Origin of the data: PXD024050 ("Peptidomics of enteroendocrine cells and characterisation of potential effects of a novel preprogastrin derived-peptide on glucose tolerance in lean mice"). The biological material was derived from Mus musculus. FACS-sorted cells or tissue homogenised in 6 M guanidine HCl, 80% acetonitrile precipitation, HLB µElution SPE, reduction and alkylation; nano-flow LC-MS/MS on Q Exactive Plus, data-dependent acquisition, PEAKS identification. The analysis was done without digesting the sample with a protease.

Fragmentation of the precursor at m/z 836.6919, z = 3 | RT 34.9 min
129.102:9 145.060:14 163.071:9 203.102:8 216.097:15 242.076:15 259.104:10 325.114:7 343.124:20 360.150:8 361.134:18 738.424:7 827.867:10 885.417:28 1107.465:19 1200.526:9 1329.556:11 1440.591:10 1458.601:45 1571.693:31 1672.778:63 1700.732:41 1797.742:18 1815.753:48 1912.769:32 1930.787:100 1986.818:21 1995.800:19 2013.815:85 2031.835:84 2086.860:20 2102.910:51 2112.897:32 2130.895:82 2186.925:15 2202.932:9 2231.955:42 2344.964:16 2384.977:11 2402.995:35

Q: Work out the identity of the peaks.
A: 163.071 y2, 885.417 b8, 1200.526 b11, 1329.556 b12, 1458.601 b13, 1571.693 b14, 1700.732 b15, 1815.753 b16, 1930.787 b17, 2031.835 b18, 2130.895 b19, 2231.955 b20, 2402.995 b22, 145.060 y2-H2O, 259.104 y3-H2O, 360.150 y4-H2O, 361.134 y4-NH3, 1440.591 b13-H2O, 1797.742 b16-H2O, 1912.769 b17-H2O, 2013.815 b18-H2O, 2112.897 b19-H2O, 1107.465 b20-H2O 2+, 2384.977 b22-H2O, 2102.910 a19, 216.097 internal TN

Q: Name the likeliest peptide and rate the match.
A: ERRSGPSDEGEEEIEDDTVTNGS [near certain]